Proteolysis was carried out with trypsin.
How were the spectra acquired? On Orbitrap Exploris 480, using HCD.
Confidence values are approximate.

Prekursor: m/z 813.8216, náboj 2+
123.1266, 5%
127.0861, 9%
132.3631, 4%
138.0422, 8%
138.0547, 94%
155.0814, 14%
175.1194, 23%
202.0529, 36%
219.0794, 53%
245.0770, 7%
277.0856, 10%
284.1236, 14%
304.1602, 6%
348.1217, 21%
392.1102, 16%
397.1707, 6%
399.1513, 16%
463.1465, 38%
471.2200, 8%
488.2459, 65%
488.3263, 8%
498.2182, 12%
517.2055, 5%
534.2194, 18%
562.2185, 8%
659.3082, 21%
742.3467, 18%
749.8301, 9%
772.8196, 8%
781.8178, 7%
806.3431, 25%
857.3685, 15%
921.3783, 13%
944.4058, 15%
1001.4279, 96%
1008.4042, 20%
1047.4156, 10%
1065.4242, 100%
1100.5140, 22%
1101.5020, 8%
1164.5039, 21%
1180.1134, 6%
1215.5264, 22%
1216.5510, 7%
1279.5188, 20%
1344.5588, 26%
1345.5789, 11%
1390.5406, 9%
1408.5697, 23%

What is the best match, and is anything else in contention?
- AM[+15.9949]EDVGSDM[+15.9949]GNPSER (secure, 99%)

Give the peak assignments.
155.0814 → b2-CH4SO
175.1194 → y1
219.0794 → b2
245.0770 → internal-ED
277.0856 → internal-M[+15.9949]E
284.1236 → b3-CH4SO
304.1602 → y2
348.1217 → b3
392.1102 → internal-M[+15.9949]ED
399.1513 → b4-CH4SO
463.1465 → b4
471.2200 → y4-NH3
488.2459 → y4
498.2182 → b5-CH4SO
534.2194 → a5
562.2185 → b5
659.3082 → y6
742.3467 → y7-CH4SO
781.8178 → parent-CH4SO²⁺
806.3431 → y7
857.3685 → y8-CH4SO
921.3783 → y8
944.4058 → y9-CH4SO
1001.4279 → y10-CH4SO
1008.4042 → y9
1047.4156 → y10-H2O
1065.4242 → y10
1164.5039 → y11
1215.5264 → y12-CH4SO
1279.5188 → y12
1344.5588 → y13-CH4SO
1390.5406 → y13-H2O
1408.5697 → y13